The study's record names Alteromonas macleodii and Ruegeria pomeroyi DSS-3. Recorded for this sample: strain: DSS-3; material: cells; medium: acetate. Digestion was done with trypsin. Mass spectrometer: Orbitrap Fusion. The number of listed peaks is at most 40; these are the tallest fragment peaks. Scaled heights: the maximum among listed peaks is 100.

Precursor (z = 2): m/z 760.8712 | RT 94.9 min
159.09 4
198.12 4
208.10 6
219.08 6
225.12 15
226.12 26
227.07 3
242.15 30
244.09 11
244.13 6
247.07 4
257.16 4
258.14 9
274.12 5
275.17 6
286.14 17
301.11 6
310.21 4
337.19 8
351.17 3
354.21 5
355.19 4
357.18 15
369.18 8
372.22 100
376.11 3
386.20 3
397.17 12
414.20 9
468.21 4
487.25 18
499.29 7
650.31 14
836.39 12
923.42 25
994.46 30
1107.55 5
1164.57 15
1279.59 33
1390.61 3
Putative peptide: LQDGLASWYDPQK
Certainty: 0.99
Other contenders: none
PTMs: none
Elemental formula: C69H101N17O22
Calculated monoisotopic mass: 1519.7307 Da
Mass error: -1.9 ppm
Explained intensity: 88%
Cleavages seen: 10 of 12
From protein: Probable sugar-binding periplasmic protein (SPO1839, Q5LSC9)
Residues: 404-416
Neutral mass: 1519.728 Da
Residues whose order the peaks leave open: L1-Q2, Q12-K13
Labelled peaks: {"275.17": "y2", "372.22": "y3", "487.25": "y4", "650.31": "y5", "836.39": "y6", "923.42": "y7", "994.46": "y8", "1107.55": "y9", "1164.57": "y10", "1279.59": "y11", "242.15": "b2", "357.18": "b3", "414.20": "b4", "257.16": "y2-H2O", "258.14": "y2-NH3", "354.21": "y3-H2O", "355.19": "y3-NH3", "1390.61": "y12-NH3", "225.12": "b2-NH3", "397.17": "b4-NH3", "386.20": "a4", "198.12": "int PQ-CO", "226.12": "int PQ", "244.09": "int QD", "274.12": "int SW", "286.14": "int DGL", "301.11": "int QDG", "159.09": "imm W"}